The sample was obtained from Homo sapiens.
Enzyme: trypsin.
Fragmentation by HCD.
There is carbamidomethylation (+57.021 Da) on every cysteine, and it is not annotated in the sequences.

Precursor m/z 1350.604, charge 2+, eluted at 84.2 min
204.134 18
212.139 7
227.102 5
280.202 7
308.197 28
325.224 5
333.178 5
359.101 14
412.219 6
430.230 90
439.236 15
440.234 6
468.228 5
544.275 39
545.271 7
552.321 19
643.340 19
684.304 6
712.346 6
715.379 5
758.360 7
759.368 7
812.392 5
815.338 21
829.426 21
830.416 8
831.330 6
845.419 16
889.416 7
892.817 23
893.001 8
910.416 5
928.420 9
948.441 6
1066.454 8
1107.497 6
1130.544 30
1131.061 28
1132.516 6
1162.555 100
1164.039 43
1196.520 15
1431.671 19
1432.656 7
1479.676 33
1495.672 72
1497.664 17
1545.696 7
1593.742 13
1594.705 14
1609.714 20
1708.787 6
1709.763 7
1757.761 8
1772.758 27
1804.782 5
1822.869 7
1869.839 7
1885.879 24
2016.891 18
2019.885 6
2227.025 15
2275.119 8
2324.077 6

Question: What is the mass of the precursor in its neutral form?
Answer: In daltons, 2699.193, from (m/z − 1.00728) × 2.

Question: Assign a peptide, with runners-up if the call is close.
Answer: {"DTCPPLMLYNPTTYQM[Oxidation]DVNPEGK": "very strong"}

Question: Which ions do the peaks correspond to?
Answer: 1162.555 -> y20++, 430.230 -> y4, 1495.672 -> y13, 544.275 -> y5, 1130.544 -> y20-CH4SO++, 308.197 -> internal PPL, 1772.758 -> y15, 1885.879 -> y16, 815.338 -> b7, 1609.714 -> y14, 643.340 -> y6, 552.321 -> internal PPLML, 1431.671 -> y13-CH4SO, 2016.891 -> y17, 204.134 -> y2, 2227.025 -> y19, 439.236 -> internal PPLM, 1196.520 -> y10, 359.101 -> b3-H2O, 928.420 -> b8, 758.360 -> y7, 2324.077 -> y20, 412.219 -> y4-H2O, 1708.787 -> y15-CH4SO, 684.304 -> b6, 468.228 -> internal CPPL, 910.416 -> b8-H2O, 715.379 -> internal PPLMLY, 333.178 -> y3, 227.102 -> internal PE